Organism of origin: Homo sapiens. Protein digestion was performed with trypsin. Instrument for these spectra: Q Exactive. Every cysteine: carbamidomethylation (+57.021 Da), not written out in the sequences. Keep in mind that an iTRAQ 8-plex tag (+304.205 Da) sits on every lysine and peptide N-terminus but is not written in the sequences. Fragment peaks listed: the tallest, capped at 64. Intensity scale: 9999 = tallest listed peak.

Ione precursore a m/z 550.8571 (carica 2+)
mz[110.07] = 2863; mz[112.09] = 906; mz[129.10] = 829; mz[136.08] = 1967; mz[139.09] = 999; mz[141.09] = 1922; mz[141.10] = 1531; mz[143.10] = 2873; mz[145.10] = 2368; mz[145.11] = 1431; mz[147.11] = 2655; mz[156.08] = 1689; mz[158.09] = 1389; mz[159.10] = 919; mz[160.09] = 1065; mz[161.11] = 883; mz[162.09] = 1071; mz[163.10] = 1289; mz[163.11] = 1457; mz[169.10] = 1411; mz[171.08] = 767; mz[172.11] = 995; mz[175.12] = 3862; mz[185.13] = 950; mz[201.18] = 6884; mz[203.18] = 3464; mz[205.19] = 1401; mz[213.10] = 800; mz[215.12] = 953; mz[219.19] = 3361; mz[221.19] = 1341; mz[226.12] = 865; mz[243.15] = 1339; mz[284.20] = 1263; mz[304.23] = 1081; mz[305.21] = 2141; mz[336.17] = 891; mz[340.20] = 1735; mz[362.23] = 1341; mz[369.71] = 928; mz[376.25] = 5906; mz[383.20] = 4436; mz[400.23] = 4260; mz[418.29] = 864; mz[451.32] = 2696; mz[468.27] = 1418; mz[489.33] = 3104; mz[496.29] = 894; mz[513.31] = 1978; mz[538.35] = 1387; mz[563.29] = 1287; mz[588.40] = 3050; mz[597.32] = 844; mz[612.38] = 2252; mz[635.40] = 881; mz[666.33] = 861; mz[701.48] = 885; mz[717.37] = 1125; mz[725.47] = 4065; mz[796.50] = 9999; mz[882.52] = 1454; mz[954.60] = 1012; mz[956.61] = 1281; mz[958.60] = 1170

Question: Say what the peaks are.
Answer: {"y(1) +R": 175.12, "y(4) +PAG": 400.23, "y(5) +L": 513.31, "y(6) +V": 612.38, "y(7) +L": 725.47, "b(1) +A": 376.25, "b(2) +L": 489.33, "b(3) +V": 588.40, "b(4) +L": 701.48, "y(1)-NH3": 158.09, "y(2)-NH3": 215.12, "y(4)-NH3": 383.20, "y(5)-NH3": 496.29, "internal-PAG": 226.12, "Imm-R-NH3": 112.09}

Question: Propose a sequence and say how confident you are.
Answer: ALVLPAGR
Reliability: 98%
Close rivals: none close

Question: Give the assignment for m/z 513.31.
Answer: m/z 513.31 is y(5): the last 5 residues (LPAGR), charge 1+.

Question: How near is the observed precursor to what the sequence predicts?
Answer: Since the calculated m/z is 550.8583, the error works out to -2.2 ppm.

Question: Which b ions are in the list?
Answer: b1, b2, b3 and b4.

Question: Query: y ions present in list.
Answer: y1, y4, y5, y6 and y7.